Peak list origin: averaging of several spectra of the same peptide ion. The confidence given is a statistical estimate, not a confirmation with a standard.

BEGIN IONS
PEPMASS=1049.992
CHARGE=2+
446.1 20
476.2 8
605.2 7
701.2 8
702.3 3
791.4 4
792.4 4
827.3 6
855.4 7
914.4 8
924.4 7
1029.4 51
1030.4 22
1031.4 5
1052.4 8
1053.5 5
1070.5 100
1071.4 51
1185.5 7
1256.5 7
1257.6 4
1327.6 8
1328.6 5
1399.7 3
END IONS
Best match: SKDDPSAAAADPPSLAEAEEK
Assignment confidence: 0.90
PTMs: none; Calculated mass: 2097.9702 Da; Intensity explained: 90%; Backbone bonds with an ion: 8 of 20; Order taken from the database: S1-D4, P5-A7, P12-A16, A18-K21
Peak annotations:
m/z 476.2: y4
m/z 605.2: y5
m/z 1070.5: y10
m/z 1185.5: y11
m/z 1256.5: y12
m/z 1327.6: y13
m/z 827.3: y17^2
m/z 446.1: b4
m/z 701.2: b7
m/z 914.4: b10
m/z 1029.4: b11
m/z 1052.4: y10-H2O
m/z 702.3: b7 M+1
m/z 1030.4: b11 M+1
m/z 1071.4: y10 M+1
m/z 1257.6: y12 M+1
m/z 1328.6: y13 M+1

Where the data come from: This sample is of Zea mays origin. Ion dissociation was performed by HCD. Expect fragment mass errors of up to 0.5 m/z.